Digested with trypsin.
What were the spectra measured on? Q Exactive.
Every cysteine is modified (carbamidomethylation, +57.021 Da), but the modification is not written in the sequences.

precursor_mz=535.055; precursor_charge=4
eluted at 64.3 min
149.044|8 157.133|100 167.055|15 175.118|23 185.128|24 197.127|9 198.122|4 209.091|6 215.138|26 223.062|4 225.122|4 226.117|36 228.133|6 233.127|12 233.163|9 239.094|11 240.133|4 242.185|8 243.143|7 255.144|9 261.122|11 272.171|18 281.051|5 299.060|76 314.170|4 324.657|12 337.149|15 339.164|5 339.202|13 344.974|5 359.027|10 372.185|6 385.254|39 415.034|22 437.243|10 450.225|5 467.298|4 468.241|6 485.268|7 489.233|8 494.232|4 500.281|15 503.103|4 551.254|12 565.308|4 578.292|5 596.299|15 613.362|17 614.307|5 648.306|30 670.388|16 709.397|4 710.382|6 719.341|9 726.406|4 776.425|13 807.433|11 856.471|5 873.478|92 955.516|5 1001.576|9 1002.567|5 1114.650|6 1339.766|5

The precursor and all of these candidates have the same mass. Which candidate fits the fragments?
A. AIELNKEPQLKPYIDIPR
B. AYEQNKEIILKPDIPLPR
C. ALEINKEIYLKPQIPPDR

Candidate A: AIELNKEPQLKPYIDIPR. Matched ions (b and y): 14 for A, 3 for B and 5 for C.

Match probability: 99%
Peak annotations: 157.13 = a2 | 175.12 = y1 | 185.13 = b2 | 198.12 = internal PQ-CO | 226.12 = internal PQ | 228.13 = internal LN | 233.13 = internal PY-CO | 242.19 = internal LK | 243.14 = internal NK | 255.14 = y2-NH3 | 261.12 = internal PY | 272.17 = y2 | 314.17 = b3 | 339.20 = internal PQL | 372.19 = internal NKE | 385.25 = y3 | 437.24 = y7(2+) | 467.30 = internal PQLK | 468.24 = internal EPQL | 485.27 = internal ELNK | 489.23 = internal PYID | 500.28 = y4 | 613.36 = y5 | 670.39 = y11(2+) | 776.43 = y6 | 873.48 = y7 | 1001.58 = y8 | 1114.65 = y9 | 1339.77 = y11